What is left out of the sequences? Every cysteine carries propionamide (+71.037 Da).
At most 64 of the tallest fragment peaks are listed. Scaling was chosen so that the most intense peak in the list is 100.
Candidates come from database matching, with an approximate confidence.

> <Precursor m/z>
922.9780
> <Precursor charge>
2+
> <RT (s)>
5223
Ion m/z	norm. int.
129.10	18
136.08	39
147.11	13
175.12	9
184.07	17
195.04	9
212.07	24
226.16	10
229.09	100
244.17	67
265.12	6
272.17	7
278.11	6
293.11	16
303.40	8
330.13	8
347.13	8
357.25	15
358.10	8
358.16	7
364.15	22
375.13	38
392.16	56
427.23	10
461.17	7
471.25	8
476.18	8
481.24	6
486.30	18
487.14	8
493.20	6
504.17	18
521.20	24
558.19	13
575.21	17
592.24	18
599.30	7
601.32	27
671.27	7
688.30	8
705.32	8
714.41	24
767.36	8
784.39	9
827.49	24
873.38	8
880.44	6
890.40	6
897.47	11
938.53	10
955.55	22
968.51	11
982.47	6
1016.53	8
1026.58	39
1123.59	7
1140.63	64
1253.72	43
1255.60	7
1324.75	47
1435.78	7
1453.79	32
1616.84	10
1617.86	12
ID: NNYEALNAQLLDELPK
Reliability: 0.99
Modifications: none
Mass error: +5.3 ppm
Share of listed intensity explained: 81%
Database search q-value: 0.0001
Protein match: Dynamin-binding protein (DNMBP, Q6XZF7)
Position in protein: 1155-1170
Taxon: Homo sapiens
Residues whose order the peaks leave open: none
Matched peaks:
ion	m/z
y_1 +K	147.11
y_2 +P	244.17
y_3 +L	357.25
y_4 +E	486.30
y_5 +D	601.32
y_6 +L	714.41
y_7 +L	827.49
y_8 +Q	955.55
y_9 +A	1026.58
y_10 +N	1140.63
y_11 +L	1253.72
y_12 +A	1324.75
y_13 +E	1453.79
y_14 +Y	1616.84
b_2 +NN	229.09
b_3 +Y	392.16
b_4 +E	521.20
b_5 +A	592.24
b_6 +L	705.32
b_8 +NA	890.40
y_1-H2O	129.10
y_2-H2O	226.16
y_8-NH3	938.53
y_10-NH3	1123.59
y_13-H2O	1435.78
b_2-NH3	212.07
b_3-NH3	375.13
b_4-NH3	504.17
b_5-NH3	575.21
b_6-NH3	688.30
b_8-NH3	873.38
YE-CO internal	265.12
NY internal	278.11
YE internal	293.11
LDE internal	358.16
YEA internal	364.15
LNAQ internal	427.23
LLDE internal	471.25
immonium Y	136.08

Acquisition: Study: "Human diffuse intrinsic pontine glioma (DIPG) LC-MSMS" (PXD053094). The material is from Homo sapiens. Enzymatic digestion was performed using trypsin. Peptides were fragmented with HCD and the spectra were recorded on Q Exactive HF.